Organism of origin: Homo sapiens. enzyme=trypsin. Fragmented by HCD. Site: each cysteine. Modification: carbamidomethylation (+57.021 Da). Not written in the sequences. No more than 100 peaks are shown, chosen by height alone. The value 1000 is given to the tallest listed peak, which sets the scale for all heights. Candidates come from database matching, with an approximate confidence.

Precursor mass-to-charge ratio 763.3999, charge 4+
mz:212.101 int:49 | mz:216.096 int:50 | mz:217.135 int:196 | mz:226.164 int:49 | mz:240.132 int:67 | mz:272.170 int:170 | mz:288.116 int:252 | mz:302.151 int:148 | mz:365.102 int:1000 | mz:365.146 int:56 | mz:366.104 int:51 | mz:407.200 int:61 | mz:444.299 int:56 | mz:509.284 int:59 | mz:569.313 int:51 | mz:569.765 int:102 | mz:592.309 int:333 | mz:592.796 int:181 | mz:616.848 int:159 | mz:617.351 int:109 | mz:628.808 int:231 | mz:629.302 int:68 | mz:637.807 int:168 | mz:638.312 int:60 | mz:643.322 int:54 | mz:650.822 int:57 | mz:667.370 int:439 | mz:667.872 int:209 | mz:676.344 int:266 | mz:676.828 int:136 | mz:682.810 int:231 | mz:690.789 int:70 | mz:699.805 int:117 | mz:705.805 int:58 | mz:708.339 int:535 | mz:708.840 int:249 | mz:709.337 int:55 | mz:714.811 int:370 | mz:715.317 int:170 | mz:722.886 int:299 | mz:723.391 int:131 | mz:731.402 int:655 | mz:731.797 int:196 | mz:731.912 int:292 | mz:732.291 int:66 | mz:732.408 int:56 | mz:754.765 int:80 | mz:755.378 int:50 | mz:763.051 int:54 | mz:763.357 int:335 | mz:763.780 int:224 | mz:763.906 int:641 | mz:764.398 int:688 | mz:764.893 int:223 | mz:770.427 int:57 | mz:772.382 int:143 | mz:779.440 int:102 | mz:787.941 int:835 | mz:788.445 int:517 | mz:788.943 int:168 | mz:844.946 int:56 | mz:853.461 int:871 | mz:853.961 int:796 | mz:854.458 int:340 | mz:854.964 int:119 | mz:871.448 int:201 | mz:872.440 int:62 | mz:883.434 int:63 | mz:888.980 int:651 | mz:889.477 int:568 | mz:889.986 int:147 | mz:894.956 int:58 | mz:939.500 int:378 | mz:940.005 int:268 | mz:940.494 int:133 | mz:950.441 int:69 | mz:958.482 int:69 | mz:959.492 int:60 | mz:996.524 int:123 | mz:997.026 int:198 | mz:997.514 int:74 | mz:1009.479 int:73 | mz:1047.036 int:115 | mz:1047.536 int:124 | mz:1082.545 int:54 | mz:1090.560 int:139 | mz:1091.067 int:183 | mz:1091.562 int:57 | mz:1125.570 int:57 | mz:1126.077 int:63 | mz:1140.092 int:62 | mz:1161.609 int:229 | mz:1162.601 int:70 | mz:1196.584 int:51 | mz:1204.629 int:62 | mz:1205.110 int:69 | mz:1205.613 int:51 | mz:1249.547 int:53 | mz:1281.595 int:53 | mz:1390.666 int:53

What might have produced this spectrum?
{"SAELNKEVSTNTAMIQTSKTEITELRR": 0.99}

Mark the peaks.
216.10 internal-TN
288.12 b3
444.30 y3
509.28 y8++
569.31 y14+++
616.85 y10++
617.35 y10++ isotope
628.81 b12-H2O++
637.81 b12++
638.31 b12++ isotope
667.37 y11++
667.87 y11++ isotope
722.89 y12-NH3++
723.39 y12-NH3++ isotope
731.40 y12++
755.38 b21+++
772.38 b7
779.44 y13-NH3++
787.94 y13++
788.45 y13++ isotope
788.94 y13++ 2nd isotope
844.95 y14-NH3++
853.46 y14++
853.96 y14++ isotope
854.46 y14++ 2nd isotope
854.96 y14++ 3rd isotope
871.45 b8
888.98 y15++
889.48 y15++ isotope
889.99 y15++ 2nd isotope
939.50 y16++
940.01 y16++ isotope
958.48 b9
959.49 b9 isotope
996.52 y17++
997.03 y17++ isotope
1047.04 y18++
1047.54 y18++ isotope
1090.56 y19++
1091.07 y19++ isotope
1091.56 y19++ 2nd isotope
1140.09 y20++
1204.63 y21++

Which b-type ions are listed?
b3, b7, b8, b9, b12 and b21.